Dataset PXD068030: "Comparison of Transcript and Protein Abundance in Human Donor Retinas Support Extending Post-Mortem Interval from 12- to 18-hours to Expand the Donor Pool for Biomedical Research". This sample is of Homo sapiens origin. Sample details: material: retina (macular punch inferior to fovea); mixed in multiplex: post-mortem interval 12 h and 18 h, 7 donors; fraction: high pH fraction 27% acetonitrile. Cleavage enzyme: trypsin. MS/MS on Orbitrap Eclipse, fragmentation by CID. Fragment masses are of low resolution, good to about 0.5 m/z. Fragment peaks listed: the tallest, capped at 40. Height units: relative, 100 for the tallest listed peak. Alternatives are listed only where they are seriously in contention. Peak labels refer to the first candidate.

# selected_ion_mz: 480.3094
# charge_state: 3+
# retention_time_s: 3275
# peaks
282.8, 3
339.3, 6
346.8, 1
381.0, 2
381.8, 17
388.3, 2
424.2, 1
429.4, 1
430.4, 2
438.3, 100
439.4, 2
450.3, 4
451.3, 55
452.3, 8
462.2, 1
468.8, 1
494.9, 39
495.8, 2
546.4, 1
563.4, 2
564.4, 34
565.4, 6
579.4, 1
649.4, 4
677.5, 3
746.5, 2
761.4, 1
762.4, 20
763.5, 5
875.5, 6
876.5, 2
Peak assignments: 451.3 -> y1 +K(+304.21), 564.4 -> y2 +L, 282.8 -> y2 2+, 677.5 -> y3 +I, 339.3 -> y3 2+, 649.4 -> b4, 762.4 -> b5 +I, 381.8 -> b5 2+, 875.5 -> b6 +I, 438.3 -> b6 2+, 494.9 -> b7 2+ +L, 452.3 -> y1 iso1, 565.4 -> y2 iso1, 763.5 -> b5 iso1, 876.5 -> b6 iso1
Ranking:
1. (+304.21)-GASEIILK(+304.21) (likely, 65%)
2. (+304.21)-LQESLLK(+304.21) (unlikely, 15%)
Another sequence also explains some of the peaks.
Observed mass: 1437.906 Da